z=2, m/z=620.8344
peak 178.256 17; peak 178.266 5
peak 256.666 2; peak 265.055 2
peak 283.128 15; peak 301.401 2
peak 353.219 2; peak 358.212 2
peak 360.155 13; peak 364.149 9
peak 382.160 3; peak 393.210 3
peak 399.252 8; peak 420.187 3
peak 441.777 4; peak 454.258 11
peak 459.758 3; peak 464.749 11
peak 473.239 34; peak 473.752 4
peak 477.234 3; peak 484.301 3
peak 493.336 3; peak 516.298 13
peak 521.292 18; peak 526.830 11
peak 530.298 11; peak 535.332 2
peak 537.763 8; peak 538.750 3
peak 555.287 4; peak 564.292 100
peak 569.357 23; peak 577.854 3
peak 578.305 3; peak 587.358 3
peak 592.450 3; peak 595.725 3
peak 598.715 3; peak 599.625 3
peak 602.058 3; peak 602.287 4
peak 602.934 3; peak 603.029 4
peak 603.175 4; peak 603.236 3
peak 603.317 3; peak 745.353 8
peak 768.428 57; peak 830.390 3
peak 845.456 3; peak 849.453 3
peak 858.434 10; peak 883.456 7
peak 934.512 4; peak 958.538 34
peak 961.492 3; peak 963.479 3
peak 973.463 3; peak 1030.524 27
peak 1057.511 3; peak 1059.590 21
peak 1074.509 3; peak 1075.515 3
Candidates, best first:
* IPFDPKFITY (0.99)
Calculated mass: 1239.6540 Da; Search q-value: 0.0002; Species: Homo sapiens
Peaks accounted for:
peak 178.256 17 "unassigned"; peak 178.266 5 "unassigned"
peak 256.666 2 "unassigned"; peak 265.055 2 "unassigned"
peak 283.128 15 "y2"; peak 301.401 2 "unassigned"
peak 353.219 2 "unassigned"; peak 358.212 2 "b3"
peak 360.155 13 "int PFD"; peak 364.149 9 "unassigned"
peak 382.160 3 "unassigned"; peak 393.210 3 "unassigned"
peak 399.252 8 "unassigned"; peak 420.187 3 "unassigned"
peak 441.777 4 "unassigned"; peak 454.258 11 "unassigned"
peak 459.758 3 "unassigned"; peak 464.749 11 "unassigned"
peak 473.239 34 "b4"; peak 473.752 4 "unassigned"
peak 477.234 3 "unassigned"; peak 484.301 3 "unassigned"
peak 493.336 3 "unassigned"; peak 516.298 13 "unassigned"
peak 521.292 18 "b9-H2O(2+)"; peak 526.830 11 "unassigned"
peak 530.298 11 "b9(2+)"; peak 535.332 2 "unassigned"
peak 537.763 8 "unassigned"; peak 538.750 3 "unassigned"
peak 555.287 4 "y9-H2O(2+)"; peak 564.292 100 "y9(2+)"
peak 569.357 23 "unassigned"; peak 577.854 3 "unassigned"
peak 578.305 3 "unassigned"; peak 587.358 3 "int PKFIT"
peak 592.450 3 "unassigned"; peak 595.725 3 "unassigned"
peak 598.715 3 "unassigned"; peak 599.625 3 "unassigned"
peak 602.058 3 "unassigned"; peak 602.287 4 "unassigned"
peak 602.934 3 "unassigned"; peak 603.029 4 "unassigned"
peak 603.175 4 "unassigned"; peak 603.236 3 "unassigned"
peak 603.317 3 "unassigned"; peak 745.353 8 "unassigned"
peak 768.428 57 "y6"; peak 830.390 3 "unassigned"
peak 845.456 3 "b7"; peak 849.453 3 "unassigned"
peak 858.434 10 "unassigned"; peak 883.456 7 "y7"
peak 934.512 4 "unassigned"; peak 958.538 34 "b8"
peak 961.492 3 "unassigned"; peak 963.479 3 "unassigned"
peak 973.463 3 "unassigned"; peak 1030.524 27 "y8"
peak 1057.511 3 "unassigned"; peak 1059.590 21 "b9"
peak 1074.509 3 "unassigned"; peak 1075.515 3 "unassigned"

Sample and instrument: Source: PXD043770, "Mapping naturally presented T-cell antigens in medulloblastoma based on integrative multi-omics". The specimen is from Homo sapiens. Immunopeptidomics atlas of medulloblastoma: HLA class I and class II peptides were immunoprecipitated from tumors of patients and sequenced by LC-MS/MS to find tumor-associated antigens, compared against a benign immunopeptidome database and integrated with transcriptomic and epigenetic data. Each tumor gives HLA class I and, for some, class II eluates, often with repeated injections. Recorded for this sample: material: brain tumor tissue; clinical group: medulloblastoma; extract: HLA class I immunoprecipitation (W6/32). The peptides were measured without protease digestion. Tandem mass spectra were obtained on Orbitrap Fusion Lumos by means of CID fragmentation.